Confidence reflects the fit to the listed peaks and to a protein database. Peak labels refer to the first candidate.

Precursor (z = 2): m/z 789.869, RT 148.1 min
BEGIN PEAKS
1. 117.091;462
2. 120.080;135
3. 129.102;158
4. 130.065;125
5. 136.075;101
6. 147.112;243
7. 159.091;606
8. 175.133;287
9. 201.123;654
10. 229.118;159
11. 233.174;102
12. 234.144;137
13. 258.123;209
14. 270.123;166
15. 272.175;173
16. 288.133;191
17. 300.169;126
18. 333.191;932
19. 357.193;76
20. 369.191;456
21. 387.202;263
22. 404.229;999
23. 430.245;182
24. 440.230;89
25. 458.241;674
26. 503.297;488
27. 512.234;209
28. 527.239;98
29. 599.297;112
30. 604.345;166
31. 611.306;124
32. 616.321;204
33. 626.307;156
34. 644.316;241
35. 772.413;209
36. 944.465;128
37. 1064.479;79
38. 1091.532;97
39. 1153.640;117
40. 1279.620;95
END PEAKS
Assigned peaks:
147.11	y1
234.14	y2
512.23	y4
611.31	y5
944.47	y8
1091.53	y9
229.12	b2
129.10	y1-18
201.12	a2
120.08	imm F
136.08	imm Y
Peptide: DLDGSFSFVVYDSK
ID confidence: secure, 99%
Mods: none
Theoretical neutral mass: 1577.7250 Da
Share of listed intensity explained: 21%
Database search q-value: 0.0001
Order not shown by the fragments: D1-L2, D3-S5, S7-V9, Y11-D12

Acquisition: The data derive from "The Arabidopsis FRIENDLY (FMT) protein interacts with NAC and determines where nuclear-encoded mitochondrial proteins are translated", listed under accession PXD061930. Sample species: Arabidopsis thaliana. Experimental condition: material: seedlings; time: 8 days growth, 6 h biotin labelling; medium: liquid medium; extract: streptavidin-purified biotinylated proteins, on-bead trypsin digest. The digest was prepared with trypsin. Spectra were acquired on Q Exactive Plus.